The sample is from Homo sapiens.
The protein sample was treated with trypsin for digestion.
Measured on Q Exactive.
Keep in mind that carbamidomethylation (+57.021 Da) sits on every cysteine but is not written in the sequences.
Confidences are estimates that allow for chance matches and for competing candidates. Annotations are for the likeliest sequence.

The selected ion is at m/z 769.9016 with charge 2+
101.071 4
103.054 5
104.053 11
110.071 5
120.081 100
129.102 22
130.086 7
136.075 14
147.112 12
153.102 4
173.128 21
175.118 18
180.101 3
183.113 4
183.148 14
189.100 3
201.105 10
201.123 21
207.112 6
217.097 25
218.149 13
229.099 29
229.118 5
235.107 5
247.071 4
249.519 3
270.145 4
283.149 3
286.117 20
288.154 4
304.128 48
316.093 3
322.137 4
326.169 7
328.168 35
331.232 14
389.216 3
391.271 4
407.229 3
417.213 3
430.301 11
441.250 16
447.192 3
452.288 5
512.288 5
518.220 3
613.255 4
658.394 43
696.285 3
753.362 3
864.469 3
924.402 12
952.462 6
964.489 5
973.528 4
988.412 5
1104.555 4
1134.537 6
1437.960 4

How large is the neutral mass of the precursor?
1537.789 Da, found by subtracting 1.00728 from the m/z and multiplying the difference by 2.

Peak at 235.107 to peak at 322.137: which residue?
Observed difference: 87.030. Matching residue: serine (S). Residue mass: 87.032.

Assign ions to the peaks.
* 147.112 = y1
* 218.149 = y2
* 331.232 = y3
* 430.301 = y4
* 658.394 = y6
* 973.528 = y9
* 235.107 = b2
* 322.137 = b3
* 129.102 = y1-H2O
* 130.086 = y1-NH3
* 201.123 = y2-NH3
* 217.097 = b2-H2O
* 304.128 = b3-H2O
* 417.213 = b4-H2O
* 207.112 = a2
* 201.105 = internal PM-CO
* 229.099 = internal PM
* 247.071 = internal MD
* 270.145 = internal SSL-H2O
* 288.154 = internal SSL
* 328.168 = internal PMV
* 441.250 = internal IPMV
* 512.288 = internal PMVLA
* 104.053 = immonium M
* 120.081 = immonium F

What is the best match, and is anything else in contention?
FSSLMDSIPMVLAK [confident]

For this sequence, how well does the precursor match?
With a calculated m/z of 769.9015, the error comes to +0.1 ppm.

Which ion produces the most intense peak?
m/z 120.081 is identified as immonium F, representing the immonium ion of phenylalanine.